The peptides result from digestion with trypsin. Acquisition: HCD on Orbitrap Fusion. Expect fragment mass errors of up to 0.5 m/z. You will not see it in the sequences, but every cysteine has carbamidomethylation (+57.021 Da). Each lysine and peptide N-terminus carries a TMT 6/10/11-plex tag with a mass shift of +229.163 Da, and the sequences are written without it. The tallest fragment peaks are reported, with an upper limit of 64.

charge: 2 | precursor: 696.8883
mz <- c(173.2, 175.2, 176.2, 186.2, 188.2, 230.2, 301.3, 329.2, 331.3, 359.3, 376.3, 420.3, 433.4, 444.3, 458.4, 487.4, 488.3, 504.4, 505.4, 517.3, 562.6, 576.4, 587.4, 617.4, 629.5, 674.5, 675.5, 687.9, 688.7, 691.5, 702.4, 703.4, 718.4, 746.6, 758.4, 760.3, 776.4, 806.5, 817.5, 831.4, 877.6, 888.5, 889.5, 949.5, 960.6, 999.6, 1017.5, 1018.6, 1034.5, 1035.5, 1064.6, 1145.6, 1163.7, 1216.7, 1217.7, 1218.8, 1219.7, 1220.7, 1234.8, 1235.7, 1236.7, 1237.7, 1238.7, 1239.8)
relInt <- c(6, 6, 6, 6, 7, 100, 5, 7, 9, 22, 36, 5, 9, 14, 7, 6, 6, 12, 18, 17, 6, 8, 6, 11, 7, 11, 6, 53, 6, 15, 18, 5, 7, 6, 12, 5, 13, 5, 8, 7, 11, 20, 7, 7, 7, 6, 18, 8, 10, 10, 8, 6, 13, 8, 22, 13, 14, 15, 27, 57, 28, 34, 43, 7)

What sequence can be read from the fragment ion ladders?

Converting the precursor at m/z 696.8883 (2+) to neutral mass gives 1391.762 Da.

y-ion ladder, read starting at the C-terminus, from H2O plus a proton (19.018):
y1 376.3: +357.3 = K(+229.16)
y2 505.4: +129.1 = E
y3 576.4: +71.0 = A
y5 776.4: +200.0 = possibly A + E, or L/I + S, or T + V
y7 1034.5: +258.1 = a mass that would fit E + E
End of the y ladder to MH+: 358.3 = E with the terminal +229.16

b series, reading in from the N-terminus, initial value a proton (1.007):
b1 359.3: +358.3 = E with the terminal +229.16
b3 617.4: +258.1 = a mass that would fit E + E
b4 718.4: +101.0 = T
b5 817.5: +99.1 = V
b6 888.5: +71.0 = A
b7 1017.5: +129.0 = E
Whole peptide (MH+, less water) minus the last b ion: 357.3 = K(+229.16)

These singly charged ions give only part of the sequence: E<gap 258.1>TVAEK.

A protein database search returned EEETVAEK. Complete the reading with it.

- EE: calculated 258.085, observed 258.1
Peptide mass: 1391.755 Da (calculated).

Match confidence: 0.99
Labelled peaks: 376.3 (y1), 505.4 (y2), 576.4 (y3), 776.4 (y5), 1034.5 (y7), 359.3 (b1), 617.4 (b3), 718.4 (b4), 817.5 (b5), 888.5 (b6), 1017.5 (b7), 487.4 (y2-H2O), 329.2 (y4-H2O^2+), 758.4 (y5-H2O), 444.3 (y6-H2O^2+), 999.6 (b7-H2O), 331.3 (a1), 687.9 (p-H2O^2+), 889.5 (b6 M+1), 1018.6 (b7 M+1)